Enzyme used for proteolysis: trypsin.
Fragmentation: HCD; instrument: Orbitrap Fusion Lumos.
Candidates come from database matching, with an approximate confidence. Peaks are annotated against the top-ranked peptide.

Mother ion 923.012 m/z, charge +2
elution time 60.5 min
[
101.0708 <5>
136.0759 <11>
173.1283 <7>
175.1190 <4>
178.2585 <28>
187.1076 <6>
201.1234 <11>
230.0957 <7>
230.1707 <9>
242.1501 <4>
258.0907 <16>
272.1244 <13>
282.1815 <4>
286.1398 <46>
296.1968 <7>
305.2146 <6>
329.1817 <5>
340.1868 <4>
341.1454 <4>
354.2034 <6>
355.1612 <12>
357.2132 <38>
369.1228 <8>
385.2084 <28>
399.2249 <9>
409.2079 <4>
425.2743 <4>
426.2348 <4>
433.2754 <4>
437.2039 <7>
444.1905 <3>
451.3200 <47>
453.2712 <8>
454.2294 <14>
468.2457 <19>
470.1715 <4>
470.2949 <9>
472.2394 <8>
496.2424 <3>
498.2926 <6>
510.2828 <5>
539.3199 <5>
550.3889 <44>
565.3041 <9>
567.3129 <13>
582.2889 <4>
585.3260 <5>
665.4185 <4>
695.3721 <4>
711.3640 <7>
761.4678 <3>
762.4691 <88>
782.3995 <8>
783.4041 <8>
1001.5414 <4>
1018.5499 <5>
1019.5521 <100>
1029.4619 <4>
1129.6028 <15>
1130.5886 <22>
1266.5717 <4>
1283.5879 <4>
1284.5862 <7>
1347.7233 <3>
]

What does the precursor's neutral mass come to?
Mass (neutral) 1844.009 Da, computed as (m/z − 1.00728) × 2.

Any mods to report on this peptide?
Yes, the peptide has carbamidomethylation on C10 and a TMTpro tag on K14.

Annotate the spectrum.
451.3200 is y1; 550.3889 is y2; 665.4185 is y3; 762.4691 is y4; 1019.5521 is y6; 1347.7233 is y9; 286.1398 is b3; 385.2084 is b4; 498.2926 is b5; 585.3260 is b6; 1001.5414 is y6-18; 1129.6028 is y7-18; 1130.5886 is y7-17; 565.3041 is y7-18^2+; 567.3129 is b6-18; 357.2132 is a4; 470.2949 is a5; 173.1283 is internal IS-28; 201.1234 is internal IS; 230.0957 is internal PC[+57.0215]-28; 242.1501 is internal IQ; 258.0907 is internal PC[+57.0215]; 272.1244 is internal GDV; 329.1817 is internal SIQ; 426.2348 is internal SIQP; 470.1715 is internal PC[+57.0215]PD; 101.0708 is imm(Q); 305.2146 is intact tag

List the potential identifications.
LGDVISIQPC[+57.0215]PDVK[+304.2071] [99%]